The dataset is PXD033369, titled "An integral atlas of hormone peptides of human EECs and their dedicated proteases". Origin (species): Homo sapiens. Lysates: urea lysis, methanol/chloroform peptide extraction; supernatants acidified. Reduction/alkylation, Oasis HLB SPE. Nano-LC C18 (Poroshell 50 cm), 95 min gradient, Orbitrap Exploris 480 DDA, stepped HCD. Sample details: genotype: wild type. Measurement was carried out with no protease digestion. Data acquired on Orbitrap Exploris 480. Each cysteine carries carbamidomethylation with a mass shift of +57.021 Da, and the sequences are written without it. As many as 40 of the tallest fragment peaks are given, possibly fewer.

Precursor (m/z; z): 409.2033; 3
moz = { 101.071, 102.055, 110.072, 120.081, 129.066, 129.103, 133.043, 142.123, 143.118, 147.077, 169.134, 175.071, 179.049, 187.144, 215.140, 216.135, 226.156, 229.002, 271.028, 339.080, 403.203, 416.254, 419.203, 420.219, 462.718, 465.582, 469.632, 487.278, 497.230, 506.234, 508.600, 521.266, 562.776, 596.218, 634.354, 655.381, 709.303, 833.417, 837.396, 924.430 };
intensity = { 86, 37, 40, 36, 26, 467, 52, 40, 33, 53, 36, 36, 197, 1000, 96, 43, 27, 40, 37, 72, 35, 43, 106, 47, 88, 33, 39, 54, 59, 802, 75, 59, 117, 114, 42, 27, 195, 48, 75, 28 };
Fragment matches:
ion	m/z
y1 +C	179.049
y2 +C	339.080
y4 +KE	596.218
y5 +L	709.303
y6 +K	837.396
y6²⁺	419.203
y7 +S	924.430
y7²⁺	462.718
y8²⁺ +S	506.234
y9²⁺ +I	562.776
b2 +TI	215.140
y8-H2O²⁺	497.230
a2	187.144
parent-H2O³⁺	403.203
int SS-CO	147.077
int SS	175.071
int SK	216.135
int ISSK	416.254
immonium E	102.055
immonium C(cam)	133.043
Interpretation: TISSKLKECC
Reliability: 99%
Theoretical neutral mass: 1224.5842 Da
Explained intensity: 72%
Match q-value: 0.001
Taxon: Bos taurus